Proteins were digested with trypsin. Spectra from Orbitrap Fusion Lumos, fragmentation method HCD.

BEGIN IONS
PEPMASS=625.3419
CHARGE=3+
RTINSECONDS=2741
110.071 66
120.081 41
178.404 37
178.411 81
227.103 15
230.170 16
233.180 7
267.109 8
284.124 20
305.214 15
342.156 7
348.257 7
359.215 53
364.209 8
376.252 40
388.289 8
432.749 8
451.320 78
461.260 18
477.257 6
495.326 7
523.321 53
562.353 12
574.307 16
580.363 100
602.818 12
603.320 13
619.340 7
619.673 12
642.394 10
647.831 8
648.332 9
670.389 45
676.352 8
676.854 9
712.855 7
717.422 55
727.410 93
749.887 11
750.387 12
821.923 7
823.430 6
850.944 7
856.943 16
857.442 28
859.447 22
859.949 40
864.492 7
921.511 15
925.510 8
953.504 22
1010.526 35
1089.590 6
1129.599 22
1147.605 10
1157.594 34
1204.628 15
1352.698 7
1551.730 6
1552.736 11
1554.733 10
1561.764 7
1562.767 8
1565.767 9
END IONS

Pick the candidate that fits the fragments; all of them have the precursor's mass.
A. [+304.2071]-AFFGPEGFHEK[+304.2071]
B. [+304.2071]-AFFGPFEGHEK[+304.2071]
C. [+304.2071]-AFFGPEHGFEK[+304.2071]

[+304.2071]-AFFGPEGFHEK[+304.2071], candidate A. b and y ions that find a matching peak: 22 for A, 16 for B and 16 for C.

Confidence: 99%
Annotated peaks: 451.320 -> y1, 580.363 -> y2, 717.422 -> y3, 359.215 -> y3 2+, 864.492 -> y4, 432.749 -> y4 2+, 921.511 -> y5, 461.260 -> y5 2+, 1147.605 -> y7, 574.307 -> y7 2+, 1204.628 -> y8, 602.818 -> y8 2+, 676.352 -> y9 2+, 749.887 -> y10 2+, 376.252 -> b1, 523.321 -> b2, 670.389 -> b3, 727.410 -> b4, 953.504 -> b6, 1010.526 -> b7, 1157.594 -> b8, 647.831 -> b9 2+, 562.353 -> y2-H2O, 1129.599 -> y7-H2O, 348.257 -> a1, 495.326 -> a2, 642.394 -> a3, 925.510 -> a6, 619.340 -> p-H2O 3+, 227.103 -> internal PE, 267.109 -> internal HE, 284.124 -> internal GPE, 342.156 -> internal GFH, 110.071 -> H immonium, 120.081 -> F immonium, 305.214 -> whole tag, 603.320 -> y8 2+ iso1, 619.673 -> p-H2O 3+ iso1, 648.332 -> b9 2+ iso1, 676.854 -> y9 2+ iso1, 750.387 -> y10 2+ iso1